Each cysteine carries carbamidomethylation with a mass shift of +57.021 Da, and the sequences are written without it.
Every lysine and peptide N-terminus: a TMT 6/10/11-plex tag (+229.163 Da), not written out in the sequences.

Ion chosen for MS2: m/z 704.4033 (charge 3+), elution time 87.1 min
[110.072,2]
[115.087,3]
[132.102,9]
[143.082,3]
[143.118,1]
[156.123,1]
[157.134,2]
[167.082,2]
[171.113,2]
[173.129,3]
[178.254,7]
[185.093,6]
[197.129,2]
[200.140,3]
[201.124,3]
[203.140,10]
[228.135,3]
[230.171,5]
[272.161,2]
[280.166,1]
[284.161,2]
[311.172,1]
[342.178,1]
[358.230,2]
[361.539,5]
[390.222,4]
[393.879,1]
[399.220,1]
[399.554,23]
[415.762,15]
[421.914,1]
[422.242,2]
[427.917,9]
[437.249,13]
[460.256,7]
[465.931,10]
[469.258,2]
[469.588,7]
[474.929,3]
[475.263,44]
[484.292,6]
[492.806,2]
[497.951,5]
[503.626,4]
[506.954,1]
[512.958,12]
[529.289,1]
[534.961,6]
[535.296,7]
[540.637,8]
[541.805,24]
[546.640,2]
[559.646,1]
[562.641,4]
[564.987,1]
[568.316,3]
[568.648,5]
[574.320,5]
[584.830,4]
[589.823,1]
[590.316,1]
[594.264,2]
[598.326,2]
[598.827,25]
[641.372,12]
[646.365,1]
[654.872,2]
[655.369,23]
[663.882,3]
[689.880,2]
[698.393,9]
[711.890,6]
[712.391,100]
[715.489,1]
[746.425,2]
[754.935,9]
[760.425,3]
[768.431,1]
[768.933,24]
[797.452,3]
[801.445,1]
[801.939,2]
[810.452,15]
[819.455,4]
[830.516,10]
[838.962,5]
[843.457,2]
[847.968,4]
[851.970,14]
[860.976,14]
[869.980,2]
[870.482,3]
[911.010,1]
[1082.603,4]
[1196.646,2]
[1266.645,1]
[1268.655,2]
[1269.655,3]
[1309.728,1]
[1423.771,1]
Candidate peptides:
* QKDHDNLNITTVAAL (confidence 0.99)
Calculated monoisotopic mass: 2110.1788 Da
Explained intensity: 53%
Backbone bonds with an ion: 13 of 14
Protein match: Peptidoglycan-binding LysM (Dhaf_2242, B8FSR2)
Observed mass: 2110.188 Da
Cleavage: one end was not made by the enzyme
Peak labels:
110.072 → immonium H
115.087 → int(AA-CO)
132.102 → y(1)
143.082 → int(AA)
143.118 → int(VA-CO)
171.113 → int(VA)
173.129 → int(TV-CO)
200.140 → int(NL-CO)
201.124 → int(TV)
203.140 → y(2)
228.135 → int(NL)
230.171 → whole tag
272.161 → int(TVA)
342.178 → int(NLN)
358.230 → b(1)
415.762 → b(3)++
484.292 → b(4)++
541.805 → b(5)++
589.823 → b(6)-H2O++
590.316 → b(6)-NH3++
598.827 → b(6)++
646.365 → b(7)-H2O++
655.369 → b(7)++
698.393 → p-H2O+++
712.391 → b(8)++
715.489 → b(2)
760.425 → b(9)-NH3++
768.933 → b(9)++
810.452 → b(10)-H2O++
819.455 → b(10)++
830.516 → b(3)
860.976 → b(11)-H2O++
869.980 → b(11)++
870.482 → b(11)++ isotope
911.010 → b(12)-NH3++
1082.603 → b(5)
1196.646 → b(6)
1309.728 → b(7)
1423.771 → b(8)

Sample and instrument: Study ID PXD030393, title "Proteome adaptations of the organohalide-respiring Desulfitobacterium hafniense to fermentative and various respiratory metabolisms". This one is from Desulfitobacterium hafniense DCB-2. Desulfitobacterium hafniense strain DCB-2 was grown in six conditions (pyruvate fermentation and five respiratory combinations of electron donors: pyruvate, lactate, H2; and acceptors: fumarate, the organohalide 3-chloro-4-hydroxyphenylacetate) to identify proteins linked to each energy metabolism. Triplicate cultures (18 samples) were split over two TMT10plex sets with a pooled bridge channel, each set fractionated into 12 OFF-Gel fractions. Sample details: strain: DCB-2; material: cells; extract: OFF-Gel peptide fraction; fraction: 03. Digestion: trypsin. The mass spectrometer used was Orbitrap Fusion Lumos, with HCD as the fragmentation method.